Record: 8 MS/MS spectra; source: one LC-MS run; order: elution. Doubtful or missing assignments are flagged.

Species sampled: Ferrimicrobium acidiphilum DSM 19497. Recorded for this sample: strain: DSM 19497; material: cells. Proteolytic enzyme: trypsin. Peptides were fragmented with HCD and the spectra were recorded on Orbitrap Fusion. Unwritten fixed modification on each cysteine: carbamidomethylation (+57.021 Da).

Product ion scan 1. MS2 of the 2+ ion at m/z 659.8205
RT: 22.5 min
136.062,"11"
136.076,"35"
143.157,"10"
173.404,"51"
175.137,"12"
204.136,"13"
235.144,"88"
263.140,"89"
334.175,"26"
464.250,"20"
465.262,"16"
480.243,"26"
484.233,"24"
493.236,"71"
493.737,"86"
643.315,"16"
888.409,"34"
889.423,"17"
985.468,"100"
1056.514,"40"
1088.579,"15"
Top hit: VYAPGSTYP[Oxidation]YGK, likely, 65%
Observed mass: 1317.626 Da
Annotated peaks:
| m/z | ion |
|---|---|
| 136.076 | immonium Y |
| 204.136 | y(2) |
| 235.144 | a(2) |
| 263.140 | b(2) |
| 334.175 | b(3) |
| 480.243 | y(4) |
| 484.233 | y(9)-H2O++ |
| 493.236 | y(9)++ |
| 493.737 | y(9)++ isotope |
| 643.315 | y(5) |
| 888.409 | y(8) |
| 985.468 | y(9) |
| 1056.514 | y(10) |

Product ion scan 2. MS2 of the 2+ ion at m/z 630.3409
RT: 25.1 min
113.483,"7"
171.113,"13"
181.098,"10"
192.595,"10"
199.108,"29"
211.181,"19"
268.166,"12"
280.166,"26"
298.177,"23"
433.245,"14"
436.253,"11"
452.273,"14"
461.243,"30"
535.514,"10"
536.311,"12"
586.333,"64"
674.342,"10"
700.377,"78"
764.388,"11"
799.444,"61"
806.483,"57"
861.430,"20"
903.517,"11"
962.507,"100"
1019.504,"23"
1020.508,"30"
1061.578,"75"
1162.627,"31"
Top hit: PTVYVNPSQVR, near certain, 99%
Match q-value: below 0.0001; Source protein: Uncharacterized protein (FEAC_00890, A0A0D8FYY8); Residues: 172-182; Observed mass: 1258.667 Da
Annotated peaks:
| m/z | ion |
|---|---|
| 171.113 | a(2) |
| 181.098 | b(2)-H2O |
| 199.108 | b(2) |
| 280.166 | b(3)-H2O |
| 298.177 | b(3) |
| 433.245 | a(4) |
| 461.243 | b(4) |
| 586.333 | y(5) |
| 700.377 | y(6) |
| 799.444 | y(7) |
| 962.507 | y(8) |
| 1061.578 | y(9) |
| 1162.627 | y(10) |

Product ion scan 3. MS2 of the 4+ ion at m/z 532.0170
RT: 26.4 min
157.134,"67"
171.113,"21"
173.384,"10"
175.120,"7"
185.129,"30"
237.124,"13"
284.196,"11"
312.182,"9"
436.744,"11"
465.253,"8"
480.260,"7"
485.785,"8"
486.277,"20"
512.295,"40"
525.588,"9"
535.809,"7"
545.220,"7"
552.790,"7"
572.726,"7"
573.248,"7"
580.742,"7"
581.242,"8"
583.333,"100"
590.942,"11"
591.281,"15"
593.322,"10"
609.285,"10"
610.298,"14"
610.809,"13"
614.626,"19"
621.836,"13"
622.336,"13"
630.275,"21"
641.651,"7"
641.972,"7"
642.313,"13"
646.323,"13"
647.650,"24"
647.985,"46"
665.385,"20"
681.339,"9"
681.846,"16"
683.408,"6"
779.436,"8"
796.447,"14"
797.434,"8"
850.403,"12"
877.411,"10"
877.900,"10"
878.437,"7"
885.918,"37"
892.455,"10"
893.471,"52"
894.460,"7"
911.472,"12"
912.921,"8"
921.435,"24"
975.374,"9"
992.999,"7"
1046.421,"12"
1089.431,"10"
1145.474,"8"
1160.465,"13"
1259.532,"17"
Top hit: AIVAAGAREDMEN[Deamidated]NVASLHR, likely, 75%; or AIVAAGAREDMENN[Deamidated]VASLHR, long shot, 20%
The fragments leave the site open.
Source protein: ATP-dependent Clp protease adapter protein ClpS (clpS, A0A0D8FTN3); Residues: 66-85; Observed mass: 2124.039 Da
Annotated peaks, taking the likeliest candidate:
| m/z | ion |
|---|---|
| 157.134 | a(2) |
| 171.113 | internal-VA |
| 175.120 | y(1) |
| 185.129 | b(2) |
| 284.196 | b(3) |
| 312.182 | y(2) |
| 512.295 | y(4) |
| 583.333 | y(5) |
| 590.942 | y(16)+++ |
| 591.281 | y(16)+++ isotope |
| 614.626 | y(17)+++ |
| 647.650 | y(18)+++ |
| 647.985 | y(18)+++ isotope |
| 665.385 | y(6)-NH3 |
| 796.447 | y(7) |
| 850.403 | y(15)++ |
| 877.411 | y(16)-NH3++ |
| 885.918 | y(16)++ |
| 893.471 | y(8)-H2O |
| 894.460 | y(8)-NH3 |
| 911.472 | y(8) |
| 912.921 | y(17)-NH3++ |
| 921.435 | y(17)++ |

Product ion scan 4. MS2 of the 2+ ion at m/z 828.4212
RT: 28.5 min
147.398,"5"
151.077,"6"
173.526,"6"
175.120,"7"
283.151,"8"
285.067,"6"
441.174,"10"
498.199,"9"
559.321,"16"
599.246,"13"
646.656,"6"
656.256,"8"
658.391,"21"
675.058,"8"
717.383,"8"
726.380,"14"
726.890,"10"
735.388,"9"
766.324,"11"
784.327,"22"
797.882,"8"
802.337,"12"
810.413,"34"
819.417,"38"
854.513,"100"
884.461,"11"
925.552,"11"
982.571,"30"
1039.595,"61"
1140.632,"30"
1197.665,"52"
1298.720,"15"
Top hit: GEGGGTGTGGAPVVAEIAR, near certain, 99%
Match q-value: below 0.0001; Source protein: Cell division protein FtsZ (ftsZ, A0A0D8FTN2); Residues: 101-119; Observed mass: 1654.828 Da
Annotated peaks:
| m/z | ion |
|---|---|
| 175.120 | y(1) |
| 441.174 | b(6)-H2O |
| 498.199 | b(7)-H2O |
| 559.321 | y(5) |
| 599.246 | b(8)-H2O |
| 658.391 | y(6) |
| 726.380 | y(17)-H2O++ |
| 735.388 | y(17)++ |
| 784.327 | b(11)-H2O |
| 802.337 | b(11) |
| 819.417 | precursor-H2O++ |
| 854.513 | y(8) |
| 925.552 | y(9) |
| 982.571 | y(10) |
| 1039.595 | y(11) |
| 1140.632 | y(12) |
| 1197.665 | y(13) |
| 1298.720 | y(14) |

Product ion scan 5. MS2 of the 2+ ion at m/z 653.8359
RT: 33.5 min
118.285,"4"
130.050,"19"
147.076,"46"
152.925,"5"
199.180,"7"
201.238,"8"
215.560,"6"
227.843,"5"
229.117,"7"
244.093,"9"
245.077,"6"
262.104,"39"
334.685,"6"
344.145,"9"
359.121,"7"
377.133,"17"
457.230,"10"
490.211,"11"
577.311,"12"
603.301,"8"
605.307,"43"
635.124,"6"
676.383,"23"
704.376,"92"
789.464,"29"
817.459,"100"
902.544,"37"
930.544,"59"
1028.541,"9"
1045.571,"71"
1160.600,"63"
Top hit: RGEYVVLLDDQ, near certain, 99%
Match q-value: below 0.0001; Source protein: Putative zinc ribbon domain protein (FEAC_15470, A0A0D8FU14); Residues: 133-143; Observed mass: 1305.657 Da
Annotated peaks:
| m/z | ion |
|---|---|
| 130.050 | y(1)-NH3 |
| 147.076 | y(1) |
| 229.117 | internal-LD |
| 244.093 | y(2)-H2O |
| 245.077 | y(2)-NH3 |
| 262.104 | y(2) |
| 344.145 | internal-LDD |
| 359.121 | y(3)-H2O |
| 377.133 | y(3) |
| 457.230 | internal-LLDD |
| 490.211 | y(4) |
| 577.311 | a(5) |
| 603.301 | y(5) |
| 605.307 | b(5) |
| 676.383 | a(6) |
| 704.376 | b(6) |
| 789.464 | a(7) |
| 817.459 | b(7) |
| 902.544 | a(8) |
| 930.544 | b(8) |
| 1028.541 | b(9)-NH3 |
| 1045.571 | b(9) |
| 1160.600 | b(10) |

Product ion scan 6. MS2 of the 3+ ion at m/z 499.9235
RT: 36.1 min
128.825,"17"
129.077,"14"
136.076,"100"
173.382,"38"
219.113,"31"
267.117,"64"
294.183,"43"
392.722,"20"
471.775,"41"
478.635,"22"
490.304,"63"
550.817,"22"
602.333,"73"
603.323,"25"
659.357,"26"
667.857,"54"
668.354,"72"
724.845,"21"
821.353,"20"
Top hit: YMFNHTTIPVFK, very likely, 90%
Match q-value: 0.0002; Source protein: p-aminobenzoate N-oxygenase AurF (FEAC_14740, A0A0D8FUP8); Residues: 194-205; Observed mass: 1496.749 Da
Annotated peaks:
| m/z | ion |
|---|---|
| 136.076 | immonium Y |
| 267.117 | a(2) |
| 294.183 | y(2) |
| 471.775 | y(8)++ |
| 490.304 | y(4) |
| 602.333 | y(10)++ |
| 667.857 | y(11)++ |
| 668.354 | y(11)++ isotope |

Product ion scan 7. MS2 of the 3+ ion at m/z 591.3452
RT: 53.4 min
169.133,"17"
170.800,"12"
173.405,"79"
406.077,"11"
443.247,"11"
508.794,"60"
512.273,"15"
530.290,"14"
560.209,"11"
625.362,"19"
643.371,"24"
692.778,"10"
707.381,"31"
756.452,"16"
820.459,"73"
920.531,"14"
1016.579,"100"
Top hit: LSLSQ[Deamidated]ILPVIENFGLK, very likely, 85%
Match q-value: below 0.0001; Source protein: NAD-specific glutamate dehydrogenase (gdhB, A0A0D8FYP6); Residues: 557-572; Observed mass: 1771.014 Da
Annotated peaks:
| m/z | ion |
|---|---|
| 508.794 | y(9)++ |
| 512.273 | b(5)-H2O |
| 530.290 | b(5) |
| 625.362 | b(6)-H2O |
| 643.371 | b(6) |
| 707.381 | y(6) |
| 756.452 | b(7) |
| 820.459 | y(7) |
| 1016.579 | y(9) |

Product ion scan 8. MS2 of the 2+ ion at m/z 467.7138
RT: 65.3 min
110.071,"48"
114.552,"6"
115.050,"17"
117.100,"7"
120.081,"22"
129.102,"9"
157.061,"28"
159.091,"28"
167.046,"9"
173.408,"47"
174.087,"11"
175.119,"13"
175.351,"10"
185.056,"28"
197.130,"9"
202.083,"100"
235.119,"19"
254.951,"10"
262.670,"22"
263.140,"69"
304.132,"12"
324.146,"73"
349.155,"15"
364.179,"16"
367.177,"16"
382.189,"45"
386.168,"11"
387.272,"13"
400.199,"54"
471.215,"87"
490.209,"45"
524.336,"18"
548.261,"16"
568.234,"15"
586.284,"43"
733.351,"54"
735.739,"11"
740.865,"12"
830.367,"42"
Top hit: SNFWHPF, very likely, 90%
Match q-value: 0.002; Source protein: L-lysine--8-amino-7-oxononanoate transaminase (bioK2, A0A0D8FS89); Residues: 2-8; Observed mass: 933.413 Da
Annotated peaks:
| m/z | ion |
|---|---|
| 110.071 | immonium H |
| 120.081 | immonium F |
| 159.091 | immonium W |
| 174.087 | a(2) |
| 185.056 | b(2)-NH3 |
| 202.083 | b(2) |
| 235.119 | internal-HP |
| 263.140 | y(2) |
| 324.146 | internal-WH |
| 349.155 | b(3) |
| 367.177 | y(5)++ |
| 382.189 | y(3)-H2O |
| 400.199 | y(3) |
| 471.215 | internal-FWH |
| 586.284 | y(4) |
| 733.351 | y(5) |
| 830.367 | y(6)-NH3 |